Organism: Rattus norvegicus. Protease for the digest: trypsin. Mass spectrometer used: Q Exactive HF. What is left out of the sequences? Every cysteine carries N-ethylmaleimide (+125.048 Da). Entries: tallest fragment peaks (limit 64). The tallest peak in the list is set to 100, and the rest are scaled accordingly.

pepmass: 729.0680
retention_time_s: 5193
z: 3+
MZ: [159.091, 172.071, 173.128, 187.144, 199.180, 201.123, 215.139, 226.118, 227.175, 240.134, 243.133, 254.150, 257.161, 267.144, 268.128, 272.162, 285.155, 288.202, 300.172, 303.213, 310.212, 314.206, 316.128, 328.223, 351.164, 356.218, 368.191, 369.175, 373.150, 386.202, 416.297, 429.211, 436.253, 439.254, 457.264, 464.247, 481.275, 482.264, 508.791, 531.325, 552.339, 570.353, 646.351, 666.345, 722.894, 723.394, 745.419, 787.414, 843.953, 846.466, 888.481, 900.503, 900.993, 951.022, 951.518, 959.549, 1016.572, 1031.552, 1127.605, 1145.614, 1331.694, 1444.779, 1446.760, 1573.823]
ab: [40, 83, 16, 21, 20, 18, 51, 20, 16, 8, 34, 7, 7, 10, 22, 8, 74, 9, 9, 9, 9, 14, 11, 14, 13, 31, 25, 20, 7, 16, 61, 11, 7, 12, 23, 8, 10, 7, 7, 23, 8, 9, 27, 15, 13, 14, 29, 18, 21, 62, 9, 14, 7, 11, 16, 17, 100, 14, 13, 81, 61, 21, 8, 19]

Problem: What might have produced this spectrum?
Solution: NGLTLIELWEGLTVDDIRK
Chance of being right: 0.99

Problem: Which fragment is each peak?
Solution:
303.213  y2
416.297  y3
531.325  y4
646.351  y5
745.419  y6
846.466  y7
959.549  y8
1016.572  y9
508.791  y9++
1145.614  y10
1331.694  y11
666.345  y11++
1444.779  y12
722.894  y12++
1573.823  y13
787.414  y13++
843.953  y14++
900.503  y15++
951.022  y16++
172.071  b2
285.155  b3
386.202  b4
1127.605  y10-H2O
267.144  b3-H2O
268.128  b3-NH3
368.191  b4-H2O
369.175  b4-NH3
481.275  b5-H2O
482.264  b5-NH3
257.161  a3
723.394  precursor-NH3+++
173.128  TV-CO internal
187.144  LT-CO internal
199.180  LI-CO internal
201.123  TV internal
215.139  LT internal
227.175  LI internal
243.133  IE internal
254.150  GLT-H2O internal
272.162  GLT internal
300.172  LW internal
310.212  LTL-H2O internal
314.206  LTV internal
316.128  WE internal
328.223  LTL internal
356.218  LIE internal
373.150  WEG internal
429.211  ELW internal
457.264  TLIE internal
159.091  Imm-W
951.518  y16++ 13C

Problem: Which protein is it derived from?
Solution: Succinyl-CoA:3-ketoacid coenzyme A transferase 1, mitochondrial (Oxct1, B2GV06), residues 482 to 500.

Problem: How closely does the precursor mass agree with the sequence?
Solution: Compared with the calculated m/z (729.0670), the error amounts to +1.4 ppm.